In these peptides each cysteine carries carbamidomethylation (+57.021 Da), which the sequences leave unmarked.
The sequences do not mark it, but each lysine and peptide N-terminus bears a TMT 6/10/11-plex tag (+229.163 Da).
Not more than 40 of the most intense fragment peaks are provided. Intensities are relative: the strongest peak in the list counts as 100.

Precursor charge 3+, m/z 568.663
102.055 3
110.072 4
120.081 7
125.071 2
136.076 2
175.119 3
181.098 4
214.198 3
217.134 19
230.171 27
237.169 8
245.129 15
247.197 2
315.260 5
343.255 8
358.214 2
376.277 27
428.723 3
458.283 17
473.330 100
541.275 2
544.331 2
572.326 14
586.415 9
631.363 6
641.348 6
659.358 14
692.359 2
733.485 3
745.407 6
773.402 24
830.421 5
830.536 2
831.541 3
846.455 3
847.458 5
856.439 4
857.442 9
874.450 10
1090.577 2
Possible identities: {"IDNSNTPFLPK": "high"}
Modified residues: only the fixed ones; Elemental formula: C72[13C]8H128N16[15N]2O22; Theoretical neutral mass: 1702.9660 Da; Explained intensity: 86%; Bonds covered: 10 of 10; Taxon: Homo sapiens; Precursor neutral mass: 1702.967 Da; Residues the ladder does not order: none
Explained peaks: 120.081 = immonium F, 217.134 = int PF-CO, 230.171 = whole tag, 237.169 = y_2(2+), 245.129 = int PF, 315.260 = a_1, 343.255 = b_1, 358.214 = int PFL, 376.277 = y_1, 458.283 = b_2, 473.330 = y_2, 544.331 = a_3, 572.326 = b_3, 586.415 = y_3, 631.363 = a_4, 641.348 = b_4-H2O, 659.358 = b_4, 733.485 = y_4, 745.407 = a_5, 773.402 = b_5, 830.536 = y_5, 846.455 = a_6, 856.439 = b_6-H2O, 874.450 = b_6

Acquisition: This one is from Homo sapiens. Recorded for this sample: strain: iPSC line with NKX2-1 GFP and SFTPC tdTomato reporters; material: iPSC-derived alveolar epithelial type 2 cells; genotype: doxycycline-inducible KRAS G12D in AAVS1; extract: whole proteome; tmt mix: doxycycline vs vehicle. The proteins were cleaved with trypsin. The spectra were recorded on Q Exactive HF-X. Fragments with a clear isotope pattern were recalculated as singly charged ions.